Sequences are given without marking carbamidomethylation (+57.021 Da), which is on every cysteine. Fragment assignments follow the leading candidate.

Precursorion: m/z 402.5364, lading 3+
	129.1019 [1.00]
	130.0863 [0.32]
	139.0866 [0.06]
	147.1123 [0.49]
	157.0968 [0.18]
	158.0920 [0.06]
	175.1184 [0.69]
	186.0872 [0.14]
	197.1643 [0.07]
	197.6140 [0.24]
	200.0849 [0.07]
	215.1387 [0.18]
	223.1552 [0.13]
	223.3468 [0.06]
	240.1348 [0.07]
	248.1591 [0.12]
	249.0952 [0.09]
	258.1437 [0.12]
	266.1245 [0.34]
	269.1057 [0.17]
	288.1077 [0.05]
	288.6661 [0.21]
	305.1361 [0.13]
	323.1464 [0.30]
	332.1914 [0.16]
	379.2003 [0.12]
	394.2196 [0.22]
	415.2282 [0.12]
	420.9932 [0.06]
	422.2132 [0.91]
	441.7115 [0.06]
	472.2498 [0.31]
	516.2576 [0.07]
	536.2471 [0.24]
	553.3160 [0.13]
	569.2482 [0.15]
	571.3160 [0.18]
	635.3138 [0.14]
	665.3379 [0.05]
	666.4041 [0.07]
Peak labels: y1-H2O (129.1019), y1-NH3 (130.0863), y1 (147.1123), y2 (248.1591), y3 (379.2003), y4 (516.2576)
ID: KLEM(+15.99)ATHMTK [good]
Modified residues: oxidation on M4 | Chemical formula: C50H88N14O16S2 | Precursor error: -5.8 ppm | Cleavages seen: 4 of 9 | Protein match: Switch-associated protein 70 (Swap70, Q6A028) | Organism: Mus musculus | Order taken from the database: K1-T6

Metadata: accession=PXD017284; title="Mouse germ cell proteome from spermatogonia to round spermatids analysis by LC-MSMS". The sample was sourced from Mus musculus. Protein digestion was performed with trypsin. Precursors were fragmented using HCD; instrument: Q Exactive HF.